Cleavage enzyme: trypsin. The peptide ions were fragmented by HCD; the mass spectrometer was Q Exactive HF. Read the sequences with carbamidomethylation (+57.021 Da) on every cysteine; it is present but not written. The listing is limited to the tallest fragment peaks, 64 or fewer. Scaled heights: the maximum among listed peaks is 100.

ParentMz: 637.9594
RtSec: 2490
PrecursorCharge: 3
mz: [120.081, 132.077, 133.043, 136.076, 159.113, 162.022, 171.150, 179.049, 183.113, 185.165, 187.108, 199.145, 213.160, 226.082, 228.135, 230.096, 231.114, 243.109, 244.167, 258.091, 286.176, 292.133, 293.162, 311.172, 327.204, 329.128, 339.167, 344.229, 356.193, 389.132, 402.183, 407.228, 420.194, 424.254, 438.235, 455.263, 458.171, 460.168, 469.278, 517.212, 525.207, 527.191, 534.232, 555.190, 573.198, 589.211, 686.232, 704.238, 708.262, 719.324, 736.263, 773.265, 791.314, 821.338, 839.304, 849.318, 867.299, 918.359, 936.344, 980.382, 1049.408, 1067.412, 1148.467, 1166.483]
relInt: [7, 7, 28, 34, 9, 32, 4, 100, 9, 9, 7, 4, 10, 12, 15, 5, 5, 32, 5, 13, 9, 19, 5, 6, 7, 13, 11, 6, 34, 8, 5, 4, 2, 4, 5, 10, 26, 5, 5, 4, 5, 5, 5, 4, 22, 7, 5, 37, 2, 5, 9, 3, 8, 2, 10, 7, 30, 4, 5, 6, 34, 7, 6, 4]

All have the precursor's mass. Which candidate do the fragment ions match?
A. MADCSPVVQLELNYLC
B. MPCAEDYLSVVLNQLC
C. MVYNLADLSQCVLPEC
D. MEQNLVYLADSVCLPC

Chosen: B (MPCAEDYLSVVLNQLC). Match counts for b and y ions: 2 for A, 12 for B, 2 for C and 1 for D.

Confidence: 99%
Peaks accounted for:
| m/z | ion |
|---|---|
| 133.04 | immonium C(cam) |
| 136.08 | immonium Y |
| 159.11 | int(SV-28) |
| 171.15 | int(VV-28) |
| 179.05 | y1 |
| 185.17 | int(VL-28) |
| 187.11 | int(SV) |
| 199.15 | int(VV) |
| 213.16 | int(VL) |
| 228.14 | int(LN) |
| 230.10 | int(PC-28) |
| 243.11 | int(NQ) |
| 258.09 | int(PC) |
| 286.18 | int(SVV) |
| 292.13 | y2 |
| 327.20 | int(VLN) |
| 329.13 | int(PCA) |
| 356.19 | int(LNQ) |
| 389.13 | b3 |
| 402.18 | y3-18 |
| 420.19 | y3 |
| 455.26 | int(VLNQ) |
| 458.17 | int(PCAE) |
| 460.17 | b4 |
| 469.28 | int(LNQL) |
| 517.21 | y4-17 |
| 534.23 | y4 |
| 573.20 | int(PCAED) |
| 589.21 | b5 |
| 686.23 | b6-18 |
| 704.24 | b6 |
| 736.26 | int(PCAEDY) |
| 839.30 | a7 |
| 867.30 | b7 |
| 980.38 | b8 |
| 1049.41 | b9-18 |
| 1067.41 | b9 |
| 1148.47 | b10-18 |
| 1166.48 | b10 |